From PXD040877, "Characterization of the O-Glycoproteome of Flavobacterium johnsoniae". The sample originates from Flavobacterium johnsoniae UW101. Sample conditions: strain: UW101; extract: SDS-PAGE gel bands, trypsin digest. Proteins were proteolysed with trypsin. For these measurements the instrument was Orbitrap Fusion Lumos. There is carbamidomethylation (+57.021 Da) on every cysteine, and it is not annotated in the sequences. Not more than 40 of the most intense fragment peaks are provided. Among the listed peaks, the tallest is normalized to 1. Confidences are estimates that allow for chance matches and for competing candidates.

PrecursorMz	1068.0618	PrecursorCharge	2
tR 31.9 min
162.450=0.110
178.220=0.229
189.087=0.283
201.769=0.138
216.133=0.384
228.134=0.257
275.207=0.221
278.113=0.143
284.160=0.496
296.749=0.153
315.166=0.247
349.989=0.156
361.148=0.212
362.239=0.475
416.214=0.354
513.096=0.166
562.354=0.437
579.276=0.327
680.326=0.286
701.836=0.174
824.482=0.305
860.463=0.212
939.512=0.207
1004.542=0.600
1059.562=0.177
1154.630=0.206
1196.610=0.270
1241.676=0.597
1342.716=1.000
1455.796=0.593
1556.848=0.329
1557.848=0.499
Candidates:
#1 TSLNYTITSSKDYVSLSKK, 99%
Mods: none | Calculated mass: 2134.1158 Da | Share of listed intensity explained: 79% | Bonds covered: 12 of 18 | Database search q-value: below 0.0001 | Protein match: Hypothetical lipoprotein (Fjoh_1393, A5FK44) | Species: Flavobacterium johnsoniae | Neutral mass: 2134.109 Da | Order not shown by the fragments: T1-S2, L3-N4, S10-K11, Y13-V14, S15-L16
Fragment annotation:
- 275.207: y2
- 362.239: y3
- 562.354: y5
- 824.482: y7
- 939.512: y8
- 1154.630: y10
- 1241.676: y11
- 1342.716: y12
- 1455.796: y13
- 1556.848: y14
- 860.463: y15(2+)
- 189.087: b2
- 416.214: b4
- 579.276: b5
- 680.326: b6
- 1196.610: b11
- 284.160: b3-H2O
- 216.133: int SK
- 228.134: int LN
- 278.113: int NY
- 315.166: int SLN
- 1557.848: y14 isotope